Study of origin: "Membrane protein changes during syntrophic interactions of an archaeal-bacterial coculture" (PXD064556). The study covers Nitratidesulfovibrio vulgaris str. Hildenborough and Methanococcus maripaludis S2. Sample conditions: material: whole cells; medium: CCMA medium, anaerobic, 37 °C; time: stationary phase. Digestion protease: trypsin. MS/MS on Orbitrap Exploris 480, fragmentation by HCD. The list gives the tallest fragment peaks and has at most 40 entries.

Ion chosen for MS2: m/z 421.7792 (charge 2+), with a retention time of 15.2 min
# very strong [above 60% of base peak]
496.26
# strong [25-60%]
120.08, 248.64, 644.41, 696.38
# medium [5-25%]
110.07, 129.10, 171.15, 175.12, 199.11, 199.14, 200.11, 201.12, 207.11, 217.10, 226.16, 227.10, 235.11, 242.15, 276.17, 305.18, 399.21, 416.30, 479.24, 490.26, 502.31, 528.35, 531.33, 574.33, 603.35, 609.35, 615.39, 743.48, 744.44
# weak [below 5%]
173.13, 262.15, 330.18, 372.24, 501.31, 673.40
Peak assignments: 175.12 (y1) | 416.30 (y3) | 531.33 (y4) | 644.41 (y5) | 743.48 (y6) | 372.24 (y6++) | 199.14 (b2) | 171.15 (a2)
Shortlist:
1. VVIDLKR, 0.99
Mods: none
Calculated mass: 841.5385 Da
Precursor mass error: +6.3 ppm
Intensity explained: 19%
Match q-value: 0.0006
Protein's organism: Nitratidesulfovibrio vulgaris
Neutral mass: 841.544 Da
Order taken from the database: L5-K6
Likely also present: FSLPHSR (2+), giving 235.11 (b2) | 262.15 (y2) | 399.21 (y3) | 496.26 (y4) | 609.35 (y5) | 696.38 (y6)